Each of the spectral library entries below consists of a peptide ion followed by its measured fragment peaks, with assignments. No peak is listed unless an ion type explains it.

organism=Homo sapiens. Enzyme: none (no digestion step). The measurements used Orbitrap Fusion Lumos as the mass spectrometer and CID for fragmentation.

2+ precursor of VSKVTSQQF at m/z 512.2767
mz 159.113 ab 67 annotation a2; mz 166.086 ab 241 annotation y1; mz 187.107 ab 114 annotation b2; mz 216.134 ab 188 annotation int SK; mz 276.134 ab 715 annotation y2-H2O;
mz 277.118 ab 482 annotation y2-NH3; mz 294.144 ab 1000 annotation y2; mz 315.202 ab 437 annotation b3; mz 329.219 ab 67 annotation int KVT; mz 344.155 ab 429 annotation int SQQ;
mz 365.705 ab 66 annotation b7 2+; mz 396.260 ab 199 annotation b4-H2O; mz 405.174 ab 83 annotation y3-NH3; mz 414.271 ab 567 annotation b4; mz 416.251 ab 66 annotation int SKVT;
mz 420.732 ab 282 annotation b8-H2O 2+; mz 422.203 ab 111 annotation y3; mz 429.737 ab 669 annotation b8 2+; mz 491.226 ab 239 annotation y4-H2O; mz 492.210 ab 345 annotation y4-NH3;
mz 497.307 ab 584 annotation b5-H2O; mz 515.319 ab 313 annotation b5; mz 593.254 ab 74 annotation y5-NH3; mz 602.351 ab 232 annotation b6; mz 610.282 ab 539 annotation y5;
mz 709.350 ab 921 annotation y6; mz 730.414 ab 891 annotation b7; mz 820.417 ab 195 annotation y7-NH3; mz 837.450 ab 625 annotation y7; mz 858.469 ab 955 annotation b8;
mz 907.448 ab 95 annotation y8-NH3; mz 924.478 ab 217 annotation y8
Posterior probability: 99%

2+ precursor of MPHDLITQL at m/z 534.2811
mz 230.113 ab 174 annotation int TQ; mz 242.149 ab 123 annotation y2-H2O; mz 243.133 ab 84 annotation y2-NH3; mz 260.160 ab 88 annotation y2; mz 343.197 ab 23 annotation y3-H2O;
mz 344.181 ab 134 annotation y3-NH3; mz 361.207 ab 329 annotation y3; mz 366.156 ab 23 annotation b3; mz 395.698 ab 32 annotation b7-H2O 2+; mz 411.227 ab 41 annotation y7-H2O 2+;
mz 459.727 ab 230 annotation b8-H2O 2+; mz 468.733 ab 452 annotation b8 2+; mz 474.291 ab 48 annotation y4; mz 479.261 ab 46 annotation int HDLI; mz 481.186 ab 36 annotation b4;
mz 525.275 ab 48 annotation p-H2O 2+; mz 576.314 ab 34 annotation int PHDLI; mz 587.378 ab 25 annotation y5; mz 594.270 ab 121 annotation b5; mz 679.357 ab 28 annotation a6;
mz 689.342 ab 20 annotation b6-H2O; mz 707.354 ab 1000 annotation b6; mz 790.391 ab 89 annotation b7-H2O; mz 808.401 ab 332 annotation b7; mz 936.457 ab 205 annotation b8
Posterior probability: 99%

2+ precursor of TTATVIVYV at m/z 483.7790
mz 203.102 ab 12 annotation b2; mz 263.138 ab 102 annotation y2-H2O; mz 281.149 ab 533 annotation y2; mz 376.221 ab 12 annotation int IVY; mz 380.217 ab 667 annotation y3;
mz 456.245 ab 391 annotation b5-H2O; mz 493.301 ab 514 annotation y4; mz 569.329 ab 120 annotation b6-H2O; mz 587.339 ab 1000 annotation b6; mz 668.399 ab 211 annotation b7-H2O;
mz 686.409 ab 483 annotation b7; mz 764.457 ab 18 annotation y7; mz 831.460 ab 129 annotation b8-H2O; mz 849.471 ab 365 annotation b8
Posterior probability: 99%

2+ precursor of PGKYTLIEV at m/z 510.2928
mz 229.117 ab 401 annotation y2-H2O; mz 247.128 ab 180 annotation y2; mz 283.175 ab 201 annotation b3; mz 360.211 ab 514 annotation y3; mz 446.242 ab 84 annotation b4;
mz 451.753 ab 217 annotation b8 2+; mz 457.265 ab 299 annotation int TLIE; mz 547.284 ab 59 annotation b5; mz 660.370 ab 654 annotation b6; mz 737.418 ab 102 annotation y6;
mz 773.456 ab 1000 annotation b7; mz 902.499 ab 738 annotation b8
Posterior probability: 85%

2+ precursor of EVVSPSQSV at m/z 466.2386
mz 187.108 ab 26 annotation y2-H2O; mz 201.123 ab 124 annotation a2; mz 205.118 ab 254 annotation y2; mz 211.107 ab 36 annotation b2-H2O; mz 229.118 ab 81 annotation b2;
mz 310.175 ab 406 annotation b3-H2O; mz 328.186 ab 178 annotation b3; mz 333.177 ab 24 annotation y3; mz 397.207 ab 695 annotation b4-H2O; mz 400.182 ab 31 annotation int SPSQ;
mz 415.218 ab 365 annotation b4; mz 420.208 ab 26 annotation y4; mz 499.250 ab 396 annotation y5-H2O; mz 512.272 ab 12 annotation b5; mz 517.261 ab 1000 annotation y5;
mz 581.294 ab 26 annotation b6-H2O; mz 586.282 ab 300 annotation y6-H2O; mz 604.293 ab 839 annotation y6; mz 685.349 ab 57 annotation y7-H2O; mz 703.361 ab 74 annotation y7;
mz 709.351 ab 59 annotation b7-H2O; mz 727.362 ab 511 annotation b7; mz 796.383 ab 111 annotation b8-H2O; mz 814.394 ab 355 annotation b8
Posterior probability: 99%

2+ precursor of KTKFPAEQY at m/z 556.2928
mz 182.081 ab 76 annotation y1; mz 212.139 ab 23 annotation b2-H2O; mz 213.122 ab 21 annotation b2-NH3; mz 230.149 ab 115 annotation b2; mz 292.129 ab 364 annotation y2-H2O;
mz 293.113 ab 218 annotation y2-NH3; mz 298.139 ab 111 annotation int PAE; mz 310.139 ab 143 annotation y2; mz 341.217 ab 37 annotation b3-NH3; mz 358.244 ab 147 annotation b3;
mz 359.207 ab 57 annotation int TKF-H2O; mz 377.218 ab 46 annotation int TKF; mz 392.721 ab 45 annotation b7-H2O 2+; mz 401.726 ab 45 annotation b7 2+; mz 421.171 ab 37 annotation y3-H2O;
mz 426.197 ab 157 annotation int PAEQ; mz 439.181 ab 21 annotation y3; mz 456.750 ab 353 annotation b8-H2O 2+; mz 457.242 ab 636 annotation b8-NH3 2+; mz 465.755 ab 504 annotation b8 2+;
mz 487.302 ab 599 annotation b4-H2O; mz 505.313 ab 375 annotation b4; mz 589.261 ab 21 annotation y5-H2O; mz 590.247 ab 54 annotation y5-NH3; mz 602.368 ab 42 annotation b5;
mz 607.272 ab 1000 annotation y5; mz 655.392 ab 82 annotation b6-H2O; mz 673.403 ab 97 annotation b6; mz 754.340 ab 461 annotation y6; mz 784.439 ab 150 annotation b7-H2O;
mz 802.449 ab 612 annotation b7; mz 865.409 ab 45 annotation y7-NH3; mz 882.436 ab 293 annotation y7; mz 912.494 ab 22 annotation b8-H2O; mz 913.484 ab 40 annotation b8-NH3;
mz 930.505 ab 139 annotation b8; mz 965.473 ab 136 annotation y8-H2O; mz 966.463 ab 131 annotation y8-NH3; mz 983.483 ab 876 annotation y8
Posterior probability: 99%